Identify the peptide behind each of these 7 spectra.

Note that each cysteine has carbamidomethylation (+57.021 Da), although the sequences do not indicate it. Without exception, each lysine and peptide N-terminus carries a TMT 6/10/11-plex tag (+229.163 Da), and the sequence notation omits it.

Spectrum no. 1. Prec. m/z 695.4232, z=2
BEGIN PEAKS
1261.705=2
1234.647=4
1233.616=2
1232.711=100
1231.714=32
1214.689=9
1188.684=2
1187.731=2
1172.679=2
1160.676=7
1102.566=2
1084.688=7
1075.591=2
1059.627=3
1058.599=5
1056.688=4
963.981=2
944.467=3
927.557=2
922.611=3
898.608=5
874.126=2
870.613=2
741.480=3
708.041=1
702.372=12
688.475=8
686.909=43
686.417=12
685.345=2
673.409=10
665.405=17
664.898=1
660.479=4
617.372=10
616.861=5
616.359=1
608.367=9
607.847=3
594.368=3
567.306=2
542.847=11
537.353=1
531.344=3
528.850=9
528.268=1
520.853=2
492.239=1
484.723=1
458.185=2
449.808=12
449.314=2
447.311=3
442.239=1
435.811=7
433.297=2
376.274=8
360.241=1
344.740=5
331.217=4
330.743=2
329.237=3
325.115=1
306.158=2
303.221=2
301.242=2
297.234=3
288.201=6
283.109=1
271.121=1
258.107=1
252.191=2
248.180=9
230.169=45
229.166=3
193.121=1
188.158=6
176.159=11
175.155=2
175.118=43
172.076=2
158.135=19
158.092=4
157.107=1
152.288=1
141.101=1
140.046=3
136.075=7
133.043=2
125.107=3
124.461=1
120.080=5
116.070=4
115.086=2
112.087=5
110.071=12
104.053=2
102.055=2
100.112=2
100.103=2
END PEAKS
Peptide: TKPIWMR - 85%
Modified residues: only the fixed ones
Error: -3.6 ppm
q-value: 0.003
Interpreted peaks:
m/z 104.053: imm. M
m/z 112.087: imm. R-17
m/z 157.107: y1-18
m/z 158.092: y1-17
m/z 175.118: y1
m/z 230.169: cleaved tag
m/z 303.221: a1
m/z 306.158: y2
m/z 331.217: b1
m/z 449.808: b4^2
m/z 492.239: y3
m/z 542.847: b5^2
m/z 608.367: b6^2
m/z 660.479: a2
m/z 685.345: y5-17
m/z 686.417: parent-18^2
m/z 686.909: parent-17^2
m/z 688.475: b2
m/z 702.372: y5
m/z 870.613: a4
m/z 898.608: b4
m/z 1056.688: a5
m/z 1059.627: y6
m/z 1084.688: b5

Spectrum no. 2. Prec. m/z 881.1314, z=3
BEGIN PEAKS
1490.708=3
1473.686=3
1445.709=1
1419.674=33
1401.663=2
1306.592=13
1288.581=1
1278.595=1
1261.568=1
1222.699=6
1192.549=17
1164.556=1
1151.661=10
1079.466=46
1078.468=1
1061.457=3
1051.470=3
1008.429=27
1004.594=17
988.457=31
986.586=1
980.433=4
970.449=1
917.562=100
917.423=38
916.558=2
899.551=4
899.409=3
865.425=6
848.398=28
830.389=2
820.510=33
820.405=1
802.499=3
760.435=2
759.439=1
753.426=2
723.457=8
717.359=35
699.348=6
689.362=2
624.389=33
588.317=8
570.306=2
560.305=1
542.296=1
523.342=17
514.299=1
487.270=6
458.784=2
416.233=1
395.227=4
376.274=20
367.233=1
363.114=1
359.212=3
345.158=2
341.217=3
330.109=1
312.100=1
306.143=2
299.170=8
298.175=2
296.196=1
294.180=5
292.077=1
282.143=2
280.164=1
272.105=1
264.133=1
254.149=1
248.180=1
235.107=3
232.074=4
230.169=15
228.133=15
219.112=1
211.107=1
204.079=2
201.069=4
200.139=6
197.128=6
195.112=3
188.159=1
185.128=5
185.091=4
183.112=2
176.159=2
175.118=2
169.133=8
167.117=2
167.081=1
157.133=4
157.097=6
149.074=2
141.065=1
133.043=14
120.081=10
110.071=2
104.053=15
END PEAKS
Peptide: EGATEMCALNLAFSPPVTFK - 99%
Modified residues: only the fixed ones
Error: +1.0 ppm
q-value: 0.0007
Protein match: Nucleophosmin (NEMVEDRAFT_v1g241784, A7RZK8)
Organism: Nematostella vectensis
Interpreted peaks:
m/z 104.053: imm. M
m/z 120.081: imm. F
m/z 133.043: imm. C(cam)
m/z 157.097: SP-28 internal
m/z 157.133: AL-28 internal
m/z 167.081: SP-18 internal
m/z 167.117: PP-28 internal
m/z 169.133: PV-28 internal
m/z 185.091: SP internal
m/z 185.128: AL internal
m/z 195.112: PP internal
m/z 197.128: PV internal
m/z 200.139: LN-28 internal
m/z 204.079: CA-28 internal
m/z 219.112: AF internal
m/z 228.133: LN internal
m/z 230.169: cleaved tag
m/z 232.074: CA internal
m/z 235.107: FS internal
m/z 264.133: SPP-18 internal
m/z 280.164: PVT-18 internal
m/z 282.143: SPP internal
m/z 292.077: MC internal
m/z 294.180: PPV internal
m/z 298.175: PVT internal
m/z 299.170: ALN internal
m/z 306.143: AFS internal
m/z 341.217: LNL internal
m/z 345.158: CAL internal
m/z 359.212: b1
m/z 363.114: MCA internal
m/z 376.274: y1
m/z 395.227: PPVT internal
m/z 416.233: b2
m/z 487.270: b3
m/z 523.342: y2
m/z 542.296: PPVTF internal
m/z 570.306: b4-18
m/z 588.317: b4
m/z 624.389: y3
m/z 689.362: a5
m/z 699.348: b5-18
m/z 717.359: b5
m/z 723.457: y4
m/z 802.499: y5-18
m/z 820.405: a6
m/z 820.510: y5
m/z 830.389: b6-18
m/z 848.398: b6
m/z 899.551: y6-18
m/z 917.562: y6
m/z 980.433: a7
m/z 986.586: y7-18
m/z 1004.594: y7
m/z 1008.429: b7
m/z 1051.470: a8
m/z 1061.457: b8-18
m/z 1079.466: b8
m/z 1151.661: y8
m/z 1164.556: a9
m/z 1192.549: b9
m/z 1222.699: y9
m/z 1278.595: a10
m/z 1288.581: b10-18
m/z 1306.592: b10
m/z 1401.663: b11-18
m/z 1419.674: b11
m/z 1473.686: b12-17
m/z 1490.708: b12

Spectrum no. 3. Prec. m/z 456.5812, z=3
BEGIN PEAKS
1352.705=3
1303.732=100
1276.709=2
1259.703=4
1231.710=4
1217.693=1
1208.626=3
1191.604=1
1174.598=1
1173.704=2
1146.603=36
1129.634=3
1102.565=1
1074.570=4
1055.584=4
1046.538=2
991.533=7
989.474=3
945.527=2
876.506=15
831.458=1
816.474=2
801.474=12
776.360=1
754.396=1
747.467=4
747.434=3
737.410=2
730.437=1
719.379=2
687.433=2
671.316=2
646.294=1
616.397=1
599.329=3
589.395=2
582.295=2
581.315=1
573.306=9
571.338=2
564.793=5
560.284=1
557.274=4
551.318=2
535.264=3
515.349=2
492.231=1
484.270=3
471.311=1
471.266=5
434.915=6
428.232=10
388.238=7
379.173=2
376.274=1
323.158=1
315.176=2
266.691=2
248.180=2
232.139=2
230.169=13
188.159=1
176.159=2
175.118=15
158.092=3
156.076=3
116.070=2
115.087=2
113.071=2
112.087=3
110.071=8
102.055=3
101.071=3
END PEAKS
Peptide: M[Oxidation]DENTKR - 90%
Modified residues: oxidation on M1
Error: -4.6 ppm
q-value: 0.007
Protein match: Uncharacterized protein (NEMVEDRAFT_v1g243859, A7S9Y5)
Organism: Nematostella vectensis
Interpreted peaks:
m/z 102.055: imm. E
m/z 112.087: imm. R-17
m/z 158.092: y1-17
m/z 175.118: y1
m/z 230.169: cleaved tag
m/z 266.691: y2^2
m/z 428.232: b2-64
m/z 492.231: b2
m/z 515.349: y2-17
m/z 557.274: b3-64
m/z 616.397: y3-17
m/z 671.316: b4-64
m/z 730.437: y4-17
m/z 747.467: y4
m/z 876.506: y5
m/z 991.533: y6

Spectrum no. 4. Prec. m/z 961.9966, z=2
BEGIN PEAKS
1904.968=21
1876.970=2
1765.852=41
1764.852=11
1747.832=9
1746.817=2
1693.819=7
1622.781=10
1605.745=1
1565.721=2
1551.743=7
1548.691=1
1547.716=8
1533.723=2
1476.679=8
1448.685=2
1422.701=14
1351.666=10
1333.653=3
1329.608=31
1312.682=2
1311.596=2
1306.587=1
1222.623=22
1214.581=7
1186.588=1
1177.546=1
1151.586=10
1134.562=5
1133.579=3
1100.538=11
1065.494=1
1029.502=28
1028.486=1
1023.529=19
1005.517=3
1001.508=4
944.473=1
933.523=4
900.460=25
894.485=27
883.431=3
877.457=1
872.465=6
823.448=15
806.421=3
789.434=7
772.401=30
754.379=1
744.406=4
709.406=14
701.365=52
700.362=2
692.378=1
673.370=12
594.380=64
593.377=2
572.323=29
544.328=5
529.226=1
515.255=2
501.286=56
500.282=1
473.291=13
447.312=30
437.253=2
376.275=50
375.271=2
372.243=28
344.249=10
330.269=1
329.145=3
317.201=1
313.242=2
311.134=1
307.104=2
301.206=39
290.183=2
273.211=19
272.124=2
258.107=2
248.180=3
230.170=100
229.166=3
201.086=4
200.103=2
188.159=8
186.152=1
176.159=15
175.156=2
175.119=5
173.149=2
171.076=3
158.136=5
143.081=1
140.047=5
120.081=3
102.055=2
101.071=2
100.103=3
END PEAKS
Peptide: AAEAEAQEANDFAK - 99%
Modified residues: only the fixed ones
Error: -0.0 ppm
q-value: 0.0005
Protein match: Aspartate--tRNA ligase, cytoplasmic (NEMVEDRAFT_v1g205625, A7S265)
Organism: Nematostella vectensis
Interpreted peaks:
m/z 101.071: imm. Q
m/z 102.055: imm. E
m/z 120.081: imm. F
m/z 200.103: AQ internal
m/z 201.086: AE internal
m/z 230.170: cleaved tag
m/z 258.107: QE internal
m/z 272.124: AEA internal
m/z 273.211: a1
m/z 301.206: b1
m/z 311.134: EAQ-18 internal
m/z 329.145: EAQ internal
m/z 344.249: a2
m/z 372.243: b2
m/z 376.275: y1
m/z 447.312: y2
m/z 473.291: a3
m/z 501.286: b3
m/z 544.328: a4
m/z 572.323: b4
m/z 594.380: y3
m/z 673.370: a5
m/z 692.378: y4-17
m/z 701.365: b5
m/z 709.406: y4
m/z 744.406: a6
m/z 772.401: b6
m/z 806.421: y5-17
m/z 823.448: y5
m/z 872.465: a7
m/z 877.457: y6-17
m/z 883.431: b7-17
m/z 894.485: y6
m/z 900.460: b7
m/z 1001.508: a8
m/z 1005.517: y7-18
m/z 1023.529: y7
m/z 1029.502: b8
m/z 1100.538: b9
m/z 1133.579: y8-18
m/z 1134.562: y8-17
m/z 1151.586: y8
m/z 1186.588: a10
m/z 1214.581: b10
m/z 1222.623: y9
m/z 1311.596: b11-18
m/z 1329.608: b11
m/z 1333.653: y10-18
m/z 1351.666: y10
m/z 1422.701: y11
m/z 1448.685: a12
m/z 1476.679: b12
m/z 1533.723: y12-18
m/z 1547.716: b13
m/z 1551.743: y12
m/z 1605.745: y13-17
m/z 1622.781: y13

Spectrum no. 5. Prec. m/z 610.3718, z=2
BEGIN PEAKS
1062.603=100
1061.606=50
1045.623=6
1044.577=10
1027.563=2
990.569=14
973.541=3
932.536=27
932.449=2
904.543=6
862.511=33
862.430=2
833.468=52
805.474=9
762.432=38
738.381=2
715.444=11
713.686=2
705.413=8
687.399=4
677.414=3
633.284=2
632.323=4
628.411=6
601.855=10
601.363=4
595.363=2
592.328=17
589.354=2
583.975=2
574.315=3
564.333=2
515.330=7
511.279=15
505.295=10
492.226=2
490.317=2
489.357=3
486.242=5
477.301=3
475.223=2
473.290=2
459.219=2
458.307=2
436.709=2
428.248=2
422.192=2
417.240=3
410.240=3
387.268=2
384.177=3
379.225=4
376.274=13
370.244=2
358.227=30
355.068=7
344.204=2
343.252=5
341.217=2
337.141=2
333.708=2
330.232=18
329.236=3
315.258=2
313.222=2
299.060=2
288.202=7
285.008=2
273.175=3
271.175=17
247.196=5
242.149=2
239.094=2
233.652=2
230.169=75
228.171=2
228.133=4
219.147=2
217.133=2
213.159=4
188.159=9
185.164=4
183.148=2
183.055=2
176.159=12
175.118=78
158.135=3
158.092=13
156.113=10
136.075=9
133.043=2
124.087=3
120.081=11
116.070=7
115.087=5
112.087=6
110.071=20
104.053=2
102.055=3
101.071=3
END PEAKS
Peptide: QFSIGAVLR - 99%
Modified residues: only the fixed ones
Error: +0.2 ppm
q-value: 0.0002
Protein match: Calpain catalytic domain-containing protein (NEMVEDRAFT_v1g161976, A7RRP7)
Organism: Nematostella vectensis
Interpreted peaks:
m/z 101.071: imm. Q
m/z 112.087: imm. R-17
m/z 120.081: imm. F
m/z 158.092: y1-17
m/z 175.118: y1
m/z 185.164: VL-28 internal
m/z 213.159: VL internal
m/z 228.133: GAV internal
m/z 230.169: cleaved tag
m/z 242.149: IGA internal
m/z 271.175: y2-17
m/z 288.202: y2
m/z 330.232: a1
m/z 341.217: IGAV internal
m/z 358.227: b1
m/z 370.244: y3-17
m/z 387.268: y3
m/z 458.307: y4
m/z 477.301: a2
m/z 505.295: b2
m/z 515.330: y5
m/z 564.333: a3
m/z 574.315: b3-18
m/z 592.328: b3
m/z 601.363: parent-18^2
m/z 601.855: parent-17^2
m/z 628.411: y6
m/z 677.414: a4
m/z 687.399: b4-18
m/z 705.413: b4
m/z 715.444: y7
m/z 762.432: b5
m/z 805.474: a6
m/z 833.468: b6
m/z 862.511: y8
m/z 904.543: a7
m/z 932.536: b7
m/z 1045.623: b8

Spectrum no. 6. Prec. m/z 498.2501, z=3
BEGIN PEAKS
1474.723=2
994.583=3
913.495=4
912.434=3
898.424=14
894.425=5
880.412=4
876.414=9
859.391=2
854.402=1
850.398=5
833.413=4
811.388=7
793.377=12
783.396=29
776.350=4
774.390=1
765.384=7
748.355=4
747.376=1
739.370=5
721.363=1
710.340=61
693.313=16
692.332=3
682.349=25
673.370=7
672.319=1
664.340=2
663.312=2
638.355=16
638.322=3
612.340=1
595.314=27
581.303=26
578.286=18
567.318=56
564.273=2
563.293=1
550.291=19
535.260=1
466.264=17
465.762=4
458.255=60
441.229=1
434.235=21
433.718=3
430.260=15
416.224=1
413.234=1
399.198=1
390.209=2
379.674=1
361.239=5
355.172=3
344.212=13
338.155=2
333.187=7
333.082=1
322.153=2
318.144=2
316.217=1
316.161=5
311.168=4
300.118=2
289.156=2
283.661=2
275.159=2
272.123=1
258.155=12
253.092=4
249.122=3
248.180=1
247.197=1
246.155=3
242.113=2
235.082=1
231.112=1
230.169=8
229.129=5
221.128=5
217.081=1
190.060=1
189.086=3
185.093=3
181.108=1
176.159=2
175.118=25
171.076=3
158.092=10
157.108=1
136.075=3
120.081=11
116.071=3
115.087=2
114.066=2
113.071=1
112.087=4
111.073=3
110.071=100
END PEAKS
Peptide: NNHDTTFTSAR - 99%
Modified residues: only the fixed ones
Error: +1.0 ppm
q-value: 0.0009
Protein match: DNA replication licensing factor MCM7 (MCM7, A7SEF9)
Organism: Nematostella vectensis
Interpreted peaks:
m/z 110.071: imm. H
m/z 111.073: imm. H iso1
m/z 112.087: imm. R-17
m/z 120.081: imm. F
m/z 157.108: y1-18
m/z 158.092: y1-17
m/z 171.076: TS-18 internal
m/z 175.118: y1
m/z 189.086: TS internal
m/z 217.081: DT internal
m/z 221.128: TF-28 internal
m/z 229.129: y2-17
m/z 230.169: cleaved tag
m/z 231.112: TF-18 internal
m/z 246.155: y2
m/z 249.122: TF internal
m/z 253.092: HD internal
m/z 289.156: b3-18^2
m/z 316.161: y3-17
m/z 316.217: a1
m/z 333.187: y3
m/z 344.212: b1
m/z 416.224: y4-18
m/z 430.260: a2
m/z 434.235: y4
m/z 441.229: b2-17
m/z 458.255: b2
m/z 563.293: y5-18
m/z 564.273: y5-17
m/z 567.318: a3
m/z 578.286: b3-17
m/z 581.303: y5
m/z 595.314: b3
m/z 664.340: y6-18
m/z 682.349: y6
m/z 692.332: b4-18
m/z 693.313: b4-17
m/z 710.340: b4
m/z 765.384: y7-18
m/z 783.396: y7
m/z 793.377: b5-18
m/z 811.388: b5
m/z 880.412: y8-18
m/z 894.425: b6-18
m/z 898.424: y8
m/z 912.434: b6

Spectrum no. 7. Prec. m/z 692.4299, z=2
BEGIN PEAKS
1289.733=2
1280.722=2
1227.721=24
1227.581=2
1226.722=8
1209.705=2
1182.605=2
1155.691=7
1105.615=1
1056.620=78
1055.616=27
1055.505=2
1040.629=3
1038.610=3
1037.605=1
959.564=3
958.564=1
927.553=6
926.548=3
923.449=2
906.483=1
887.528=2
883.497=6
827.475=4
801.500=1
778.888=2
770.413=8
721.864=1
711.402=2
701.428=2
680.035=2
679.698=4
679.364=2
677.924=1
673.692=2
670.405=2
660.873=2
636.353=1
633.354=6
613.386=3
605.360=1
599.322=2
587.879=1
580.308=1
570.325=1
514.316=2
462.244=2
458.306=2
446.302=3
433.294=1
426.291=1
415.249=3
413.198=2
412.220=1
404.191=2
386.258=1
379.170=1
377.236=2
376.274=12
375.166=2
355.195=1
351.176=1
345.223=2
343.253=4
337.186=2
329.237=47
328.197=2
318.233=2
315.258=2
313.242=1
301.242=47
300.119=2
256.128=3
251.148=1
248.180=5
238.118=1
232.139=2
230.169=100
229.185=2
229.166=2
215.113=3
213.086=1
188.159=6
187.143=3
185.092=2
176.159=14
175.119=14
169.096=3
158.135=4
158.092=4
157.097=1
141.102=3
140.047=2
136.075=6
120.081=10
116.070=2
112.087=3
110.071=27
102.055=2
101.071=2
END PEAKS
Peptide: VPASVSGVIIGR - 99%
Modified residues: only the fixed ones
Error: +0.3 ppm
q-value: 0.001
Protein match: Tudor domain-containing protein (NEMVEDRAFT_v1g214512, A7SMF2)
Organism: Nematostella vectensis
Interpreted peaks:
m/z 112.087: imm. R-17
m/z 158.092: y1-17
m/z 175.119: y1
m/z 215.113: y2-17
m/z 230.169: cleaved tag
m/z 232.139: y2
m/z 238.118: PAS-18 internal
m/z 256.128: PAS internal
m/z 301.242: a1
m/z 328.197: y3-17
m/z 329.237: b1
m/z 345.223: y3
m/z 355.195: PASV internal
m/z 426.291: b2
m/z 458.306: y4
m/z 701.428: y7
m/z 827.475: b7
m/z 887.528: y9
m/z 926.548: b8
m/z 958.564: y10
m/z 1037.605: y11-18
m/z 1055.616: y11

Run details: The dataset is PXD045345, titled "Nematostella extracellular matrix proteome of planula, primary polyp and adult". The material is from Nematostella vectensis. The protease used was trypsin. Instrument = Q Exactive.